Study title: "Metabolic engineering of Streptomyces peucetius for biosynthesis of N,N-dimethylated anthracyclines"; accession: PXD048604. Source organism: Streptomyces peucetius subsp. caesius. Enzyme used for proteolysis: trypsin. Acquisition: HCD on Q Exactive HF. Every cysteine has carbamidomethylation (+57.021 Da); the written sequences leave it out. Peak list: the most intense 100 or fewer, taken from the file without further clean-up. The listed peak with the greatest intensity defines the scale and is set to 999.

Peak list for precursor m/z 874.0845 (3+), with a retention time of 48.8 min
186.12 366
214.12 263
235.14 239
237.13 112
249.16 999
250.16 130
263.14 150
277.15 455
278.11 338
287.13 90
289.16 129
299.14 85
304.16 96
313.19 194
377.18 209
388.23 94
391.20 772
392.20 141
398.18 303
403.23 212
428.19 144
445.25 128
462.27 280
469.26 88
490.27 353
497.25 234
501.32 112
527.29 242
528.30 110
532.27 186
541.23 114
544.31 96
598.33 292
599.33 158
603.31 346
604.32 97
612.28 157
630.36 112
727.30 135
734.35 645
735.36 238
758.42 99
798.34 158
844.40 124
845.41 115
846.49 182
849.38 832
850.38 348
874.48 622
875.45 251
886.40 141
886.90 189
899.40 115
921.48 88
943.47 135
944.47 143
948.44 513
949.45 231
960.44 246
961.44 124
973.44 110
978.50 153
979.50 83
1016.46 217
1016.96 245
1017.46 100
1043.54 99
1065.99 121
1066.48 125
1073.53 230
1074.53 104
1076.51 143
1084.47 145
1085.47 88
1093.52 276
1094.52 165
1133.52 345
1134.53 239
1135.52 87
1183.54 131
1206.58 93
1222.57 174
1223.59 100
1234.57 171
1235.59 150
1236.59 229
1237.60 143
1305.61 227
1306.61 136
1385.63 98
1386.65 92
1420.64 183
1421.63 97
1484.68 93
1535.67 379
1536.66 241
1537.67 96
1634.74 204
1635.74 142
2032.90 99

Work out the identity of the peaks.
| m/z | ion |
|---|---|
| 304.16 | y_2 |
| 403.23 | y_3 |
| 532.27 | y_4 |
| 603.31 | y_5 |
| 734.35 | y_6 |
| 849.38 | y_7 |
| 948.44 | y_8 |
| 1076.51 | y_9 |
| 1133.52 | y_10 |
| 1234.57 | y_11 |
| 1305.61 | y_12 |
| 1420.64 | y_13 |
| 1535.67 | y_14 |
| 1634.74 | y_15 |
| 886.40 | y_16(2+) |
| 1016.46 | y_18(2+) |
| 1065.99 | y_19(2+) |
| 277.15 | b_2 |
| 391.20 | b_3 |
| 490.27 | b_4 |
| 287.13 | y_2-NH3 |
| 249.16 | a_2 |
| 462.27 | a_4 |
| 186.12 | internal-NV-CO |
| 214.12 | internal-NV |
| 237.13 | internal-HV |
| 278.11 | internal-YN |
| 313.19 | internal-NVV |
| 377.18 | internal-YNV |
| 398.18 | internal-PYH |
| 497.25 | internal-VPYH |
| 612.28 | internal-PYHVD |
| 727.30 | internal-PYHVDD |
| 250.16 | a_2 isotope |
| 392.20 | b_3 isotope |
| 604.32 | y_5 isotope |
| 735.36 | y_6 isotope |
| 850.38 | y_7 isotope |
| 886.90 | y_16(2+) isotope |
| 949.45 | y_8 isotope |
| 1016.96 | y_18(2+) isotope |
| 1017.46 | y_18(2+) 2nd isotope |
| 1134.53 | y_10 isotope |
| 1135.52 | y_10 2nd isotope |
| 1235.59 | y_11 isotope |
| 1306.61 | y_12 isotope |
| 1536.66 | y_14 isotope |
| 1537.67 | y_14 2nd isotope |
| 1635.74 | y_15 isotope |

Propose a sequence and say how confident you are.
LYNVVPYHVDDATGQVDMAEVER
Reliability: 99%
Next best: none

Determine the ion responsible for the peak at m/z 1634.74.
That's y_15 at m/z 1634.74, in other words the last 15 residues (VDDATGQVDMAEVER), charge 1+.